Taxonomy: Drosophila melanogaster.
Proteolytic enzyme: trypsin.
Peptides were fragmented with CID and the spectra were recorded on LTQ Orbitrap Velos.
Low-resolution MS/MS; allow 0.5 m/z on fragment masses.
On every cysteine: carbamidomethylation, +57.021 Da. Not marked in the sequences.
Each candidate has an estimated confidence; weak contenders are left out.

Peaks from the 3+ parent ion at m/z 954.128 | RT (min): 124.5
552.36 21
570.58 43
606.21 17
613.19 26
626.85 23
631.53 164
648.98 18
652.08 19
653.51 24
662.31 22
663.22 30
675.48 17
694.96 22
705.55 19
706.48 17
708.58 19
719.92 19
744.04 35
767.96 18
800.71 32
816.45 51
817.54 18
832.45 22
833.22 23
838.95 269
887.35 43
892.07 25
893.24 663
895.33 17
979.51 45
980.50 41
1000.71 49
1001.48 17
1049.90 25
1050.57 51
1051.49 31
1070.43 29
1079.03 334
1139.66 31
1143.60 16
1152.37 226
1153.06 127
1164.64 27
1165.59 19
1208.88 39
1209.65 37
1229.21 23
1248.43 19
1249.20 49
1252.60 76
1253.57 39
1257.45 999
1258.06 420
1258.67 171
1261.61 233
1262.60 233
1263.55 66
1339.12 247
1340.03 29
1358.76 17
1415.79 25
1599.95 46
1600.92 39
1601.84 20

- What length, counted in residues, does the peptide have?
  Its length is 24 residues.

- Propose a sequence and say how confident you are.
  1. ALYPLFGVVNHDCIPNAYYTFEEK, high

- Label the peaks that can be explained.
  y4 = 552.36, y10^2 = 631.53, y5 = 653.51, b13^2 = 744.04, y6 = 816.45, y6 M+1 = 817.54, y7 = 979.51, y16^2 = 1000.71, y8 = 1050.57, y8 M+1 = 1051.49, y19^2 = 1152.37, y9 = 1164.64, y9 M+1 = 1165.59, y20^2 = 1208.88, y21^2 = 1257.45, y10 = 1261.61, y10 M+1 = 1262.60, y22^2 = 1339.12, b14 = 1599.95, b14 M+1 = 1600.92

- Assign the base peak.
  The peak at m/z 1257.45 is the ion y21^2, which here means the last 21 residues (PLFGVVNHDCIPNAYYTFEEK), charge 2+.

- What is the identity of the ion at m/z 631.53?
  Assignment for m/z 631.53: y10^2, i.e. the last 10 residues (PNAYYTFEEK), charge 2+.